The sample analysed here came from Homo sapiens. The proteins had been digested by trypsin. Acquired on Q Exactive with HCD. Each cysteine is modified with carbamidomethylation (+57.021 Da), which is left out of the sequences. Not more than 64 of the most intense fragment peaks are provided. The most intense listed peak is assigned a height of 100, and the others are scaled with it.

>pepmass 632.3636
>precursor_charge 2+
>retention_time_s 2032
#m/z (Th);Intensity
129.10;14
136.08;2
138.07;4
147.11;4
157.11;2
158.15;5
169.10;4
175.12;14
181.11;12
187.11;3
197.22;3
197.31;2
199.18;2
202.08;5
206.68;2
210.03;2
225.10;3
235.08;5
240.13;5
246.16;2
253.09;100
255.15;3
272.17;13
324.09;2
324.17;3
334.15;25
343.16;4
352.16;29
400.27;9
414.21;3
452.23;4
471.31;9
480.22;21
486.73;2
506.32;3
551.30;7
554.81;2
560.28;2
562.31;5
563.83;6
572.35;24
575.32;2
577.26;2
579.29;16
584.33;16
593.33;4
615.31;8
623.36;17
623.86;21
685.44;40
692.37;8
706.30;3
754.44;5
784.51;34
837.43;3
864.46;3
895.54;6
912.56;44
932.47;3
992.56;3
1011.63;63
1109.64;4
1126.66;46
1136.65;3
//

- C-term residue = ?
  Arginine (R)

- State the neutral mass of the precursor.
  Neutral mass: 1262.713 Da; formula: (m/z − 1.00728) × 2.

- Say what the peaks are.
  y1-H2O: 157.11
y1: 175.12
a2: 225.10
b2-H2O: 235.08
b2: 253.09
y2-NH3: 255.15
y2: 272.17
a3: 324.17
b3-H2O: 334.15
internal DVQ: 343.16
b3: 352.16
y3: 400.27
a4: 452.23
y4: 471.31
b4: 480.22
y9++: 506.32
a5: 551.30
y10++: 563.83
y5: 572.35
b5: 579.29
precursor-H2O++: 623.36
precursor-H2O++ M+1: 623.86
y6: 685.44
b6: 692.37
y7: 784.51
b8: 864.46
y8-NH3: 895.54
y8: 912.56
b9: 992.56
y9: 1011.63
y10-NH3: 1109.64
y10: 1126.66

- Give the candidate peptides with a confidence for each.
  {"HDVQVLTAKPR": "confident, 99%"}

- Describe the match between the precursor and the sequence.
  Calculation gives m/z 632.3620, hence an error of +2.5 ppm.

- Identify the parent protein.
  Chondroitin sulfate proteoglycan 4 (CSPG4, Q6UVK1), residues 2255 to 2265.

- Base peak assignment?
  The ion b2 accounts for m/z 253.09: the first 2 residues (HD), charge 1+.

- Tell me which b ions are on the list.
  b2, b3, b4, b5, b6, b8 and b9.